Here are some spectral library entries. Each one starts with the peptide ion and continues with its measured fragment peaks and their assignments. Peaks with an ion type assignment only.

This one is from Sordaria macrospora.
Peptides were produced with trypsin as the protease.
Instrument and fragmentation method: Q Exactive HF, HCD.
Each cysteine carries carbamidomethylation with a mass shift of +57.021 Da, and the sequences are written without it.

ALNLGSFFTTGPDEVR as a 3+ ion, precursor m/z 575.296
* picco 120.081 int. 999 F immonium
* picco 157.134 int. 522 a2
* picco 158.093 int. 36 y1-NH3
* picco 175.120 int. 306 y1
* picco 185.092 int. 46 int PD-CO
* picco 185.129 int. 216 b2
* picco 200.140 int. 202 int LN-CO
* picco 213.086 int. 35 int PD
* picco 228.136 int. 198 int LN
* picco 270.111 int. 30 int GPD
* picco 274.188 int. 242 y2
* picco 285.155 int. 36 int NLG
* picco 292.129 int. 28 int GSF
* picco 299.172 int. 227 b3
* picco 308.159 int. 31 y5++
* picco 342.130 int. 43 int PDE
* picco 385.217 int. 24 y3-H2O
* picco 403.231 int. 288 y3
* picco 518.253 int. 202 y4
* picco 615.311 int. 394 y5
* picco 672.334 int. 533 y6
* picco 686.352 int. 40 b7-NH3
* picco 773.377 int. 379 y7
* picco 874.421 int. 245 y8
* picco 1003.485 int. 35 y9-H2O
* picco 1021.486 int. 93 y9
Confidence: almost certain